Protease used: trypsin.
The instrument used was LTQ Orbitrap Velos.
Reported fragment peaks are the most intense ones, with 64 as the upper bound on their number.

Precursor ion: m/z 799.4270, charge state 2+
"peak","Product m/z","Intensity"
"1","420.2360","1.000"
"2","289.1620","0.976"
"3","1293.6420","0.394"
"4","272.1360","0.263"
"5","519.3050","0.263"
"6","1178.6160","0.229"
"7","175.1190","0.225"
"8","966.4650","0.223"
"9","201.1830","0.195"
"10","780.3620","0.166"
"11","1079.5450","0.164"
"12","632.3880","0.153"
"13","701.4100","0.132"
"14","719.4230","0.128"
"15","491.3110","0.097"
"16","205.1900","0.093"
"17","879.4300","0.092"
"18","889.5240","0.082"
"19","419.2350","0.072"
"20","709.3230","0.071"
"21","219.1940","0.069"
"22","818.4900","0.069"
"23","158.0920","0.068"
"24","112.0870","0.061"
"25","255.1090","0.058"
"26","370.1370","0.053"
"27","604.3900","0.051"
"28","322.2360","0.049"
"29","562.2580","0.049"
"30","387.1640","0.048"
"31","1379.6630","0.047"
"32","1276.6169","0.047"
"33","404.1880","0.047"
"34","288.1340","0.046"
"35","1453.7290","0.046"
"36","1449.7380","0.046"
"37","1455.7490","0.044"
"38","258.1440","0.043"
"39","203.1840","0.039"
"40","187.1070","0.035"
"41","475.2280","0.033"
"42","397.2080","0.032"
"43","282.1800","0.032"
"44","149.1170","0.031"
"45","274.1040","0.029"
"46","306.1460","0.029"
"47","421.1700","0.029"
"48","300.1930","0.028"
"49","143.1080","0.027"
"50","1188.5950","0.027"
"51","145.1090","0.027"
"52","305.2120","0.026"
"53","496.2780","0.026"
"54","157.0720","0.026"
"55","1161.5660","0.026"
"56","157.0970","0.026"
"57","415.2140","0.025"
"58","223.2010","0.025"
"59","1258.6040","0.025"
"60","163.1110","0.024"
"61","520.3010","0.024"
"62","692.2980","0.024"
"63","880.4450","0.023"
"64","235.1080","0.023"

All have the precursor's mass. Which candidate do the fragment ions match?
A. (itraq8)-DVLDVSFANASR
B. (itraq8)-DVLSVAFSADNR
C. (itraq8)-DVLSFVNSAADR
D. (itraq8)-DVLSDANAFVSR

B, sequence (itraq8)-DVLSVAFSADNR.

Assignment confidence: confident, 99%
Ions assigned: 175.1190 [y1], 289.1620 [y2], 404.1880 [y3], 475.2280 [y4], 562.2580 [y5], 709.3230 [y6], 780.3620 [y7], 879.4300 [y8], 966.4650 [y9], 1079.5450 [y10], 1178.6160 [y11], 420.2360 [b1], 519.3050 [b2], 632.3880 [b3], 719.4230 [b4], 818.4900 [b5], 889.5240 [b6], 158.0920 [y1-NH3], 272.1360 [y2-NH3], 387.1640 [y3-NH3], 692.2980 [y6-NH3], 701.4100 [b4-H2O], 491.3110 [a2], 604.3900 [a3], 187.1070 [int. SV], 235.1080 [int. FS], 258.1440 [int. SVA], 274.1040 [int. SAD], 282.1800 [int. VLS-H2O], 288.1340 [int. AFS-H2O], 300.1930 [int. VLS], 306.1460 [int. AFS], 421.1700 [int. FSAD], 112.0870 [R-NH3 immonium], 305.2120 [cleaved tag]